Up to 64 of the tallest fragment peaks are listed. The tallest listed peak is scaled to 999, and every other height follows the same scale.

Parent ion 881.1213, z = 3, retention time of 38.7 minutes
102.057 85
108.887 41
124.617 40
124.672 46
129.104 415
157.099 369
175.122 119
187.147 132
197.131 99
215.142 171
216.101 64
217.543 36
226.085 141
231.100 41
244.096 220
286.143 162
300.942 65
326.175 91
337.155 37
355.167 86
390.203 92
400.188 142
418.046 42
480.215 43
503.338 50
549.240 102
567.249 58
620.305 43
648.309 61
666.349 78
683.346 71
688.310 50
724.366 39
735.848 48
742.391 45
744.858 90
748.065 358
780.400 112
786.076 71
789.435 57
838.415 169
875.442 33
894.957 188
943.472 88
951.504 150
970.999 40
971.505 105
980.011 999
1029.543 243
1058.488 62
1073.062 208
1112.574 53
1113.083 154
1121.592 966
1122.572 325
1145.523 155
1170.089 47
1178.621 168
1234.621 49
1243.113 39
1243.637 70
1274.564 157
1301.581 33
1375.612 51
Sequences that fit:
1. GVENPSVGLLNNGTEENKGNDVTKR, firm, 99%
Mods: none
Matched intensity: 66%
Cleavages seen: 13 of 24
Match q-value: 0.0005
Organism: Carnobacterium maltaromaticum
Observed mass: 2640.342 Da
Explained peaks:
y(18)²⁺	980.011
y(21)²⁺	1121.592
a(2)	129.104
b(2)	157.099
y(19)²⁺	1029.543
internal-EN	244.096
y(20)²⁺	1073.062
y(16)²⁺	894.957
y(15)²⁺	838.415
y(22)²⁺	1178.621
b(3)	286.143
y(21)-NH3²⁺	1113.083
y(17)²⁺	951.504
b(4)	400.188
internal-EN-H2O	226.085
y(1)	175.122
y(18)-NH3²⁺	971.505
imm(E)	102.057
y(22)³⁺	786.076
b(7)	683.346
internal-EN-CO	216.101
b(6)-NH3	567.249
y(7)	789.435
y(21)-H2O²⁺	1112.574
y(4)	503.338
b(13)-NH3	1234.621
y(22)-NH3²⁺	1170.089
b(5)-NH3	480.215
internal-TE	231.100
y(18)-H2O²⁺	970.999
y(13)²⁺	724.366
precursor-NH3³⁺	875.442

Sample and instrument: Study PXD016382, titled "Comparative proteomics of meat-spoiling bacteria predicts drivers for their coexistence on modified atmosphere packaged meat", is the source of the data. Protein digestion was performed with trypsin. The instrument was Q Exactive HF-X, and the fragmentation method was HCD.